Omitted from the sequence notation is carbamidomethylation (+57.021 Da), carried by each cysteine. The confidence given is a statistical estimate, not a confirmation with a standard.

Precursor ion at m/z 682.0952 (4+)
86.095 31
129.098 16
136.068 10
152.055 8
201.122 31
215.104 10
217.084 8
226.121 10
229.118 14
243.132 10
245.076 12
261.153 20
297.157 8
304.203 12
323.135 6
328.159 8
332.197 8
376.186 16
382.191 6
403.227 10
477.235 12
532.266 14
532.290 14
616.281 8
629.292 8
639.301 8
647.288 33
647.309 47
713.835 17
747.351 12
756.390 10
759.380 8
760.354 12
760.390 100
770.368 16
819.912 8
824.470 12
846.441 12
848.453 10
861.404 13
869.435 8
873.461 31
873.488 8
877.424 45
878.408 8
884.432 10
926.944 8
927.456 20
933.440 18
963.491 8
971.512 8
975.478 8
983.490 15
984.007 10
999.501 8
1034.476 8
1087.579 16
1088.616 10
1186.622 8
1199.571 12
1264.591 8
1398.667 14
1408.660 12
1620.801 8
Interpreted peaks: 86.10 = imm(L/I) | 201.12 = a2 | 215.10 = int. VD | 229.12 = b2 | 245.08 = int. DE | 261.15 = y2 | 332.20 = y3 | 376.19 = b3 | 403.23 = y4 | 477.24 = b4 | 532.27 = y5 | 629.29 = y6-H2O | 647.31 = y6 | 713.84 = b12^2+ | 760.39 = y7 | 770.37 = b13^2+ | 819.91 = b14^2+ | 848.45 = b7 | 873.46 = y8 | 877.42 = b15^2+ | 926.94 = b16^2+ | 983.49 = b17^2+ | 1087.58 = y10 | 1186.62 = y11 | 1408.66 = b12-H2O | 1620.80 = b14-H2O
Candidates, best first:
1. DIFTKKDEDGNYLVDVILDEAANK [99%]
Mods: none | Chemical formula: C120H189N29O43 | Calculated monoisotopic mass: 2724.3494 Da | Intensity explained: 56% | Source protein: 6-phosphogluconate dehydrogenase, decarboxylating (gnd, P00350) | Protein's organism: Escherichia coli

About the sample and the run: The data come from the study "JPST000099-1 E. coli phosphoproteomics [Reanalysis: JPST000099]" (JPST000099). In terms of species, the sample is from Escherichia coli. The sample: extract: phosphopeptide enrichment. The sample was digested using trypsin. Tandem mass spectra were obtained on TripleTOF 5600.